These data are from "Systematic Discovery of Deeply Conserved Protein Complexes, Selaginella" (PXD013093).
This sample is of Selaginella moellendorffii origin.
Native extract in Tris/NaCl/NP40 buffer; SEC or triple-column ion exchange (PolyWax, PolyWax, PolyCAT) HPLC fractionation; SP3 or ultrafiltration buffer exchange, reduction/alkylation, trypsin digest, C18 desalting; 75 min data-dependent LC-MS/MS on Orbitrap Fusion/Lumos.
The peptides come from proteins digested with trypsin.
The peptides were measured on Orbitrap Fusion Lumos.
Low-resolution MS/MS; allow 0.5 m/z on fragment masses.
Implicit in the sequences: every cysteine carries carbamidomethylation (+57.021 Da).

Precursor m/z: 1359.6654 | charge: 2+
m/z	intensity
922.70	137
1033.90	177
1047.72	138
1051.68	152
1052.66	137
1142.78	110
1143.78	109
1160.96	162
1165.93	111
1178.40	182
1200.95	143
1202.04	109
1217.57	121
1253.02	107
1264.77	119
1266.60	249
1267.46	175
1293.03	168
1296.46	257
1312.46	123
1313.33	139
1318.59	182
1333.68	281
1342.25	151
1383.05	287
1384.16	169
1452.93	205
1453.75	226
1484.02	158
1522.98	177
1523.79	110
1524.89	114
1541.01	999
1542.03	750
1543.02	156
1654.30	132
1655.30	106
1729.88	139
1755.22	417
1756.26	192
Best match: LTSLDESSMTIGTSMIEGGYLGSQLK
Certainty: 90%
Runners-up: none
Elemental formula: C115H192N28O43S2
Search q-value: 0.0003
Protein match: Bet v I/Major latex protein domain-containing protein (SELMODRAFT_437706, D8QP07)
Precursor neutral mass: 2717.316 Da
Peak assignments: y15 at 1541.01, y15 isotope at 1542.03, y17 at 1755.22, y13 at 1383.05, y17 isotope at 1756.26, y15-H2O at 1522.98, y13 isotope at 1384.16, y14 at 1484.02, y10 at 1051.68, b10-H2O at 1047.72, y9 at 922.70, y16 at 1654.30, y15-H2O isotope at 1523.79, y24++ at 1253.02, y16 isotope at 1655.30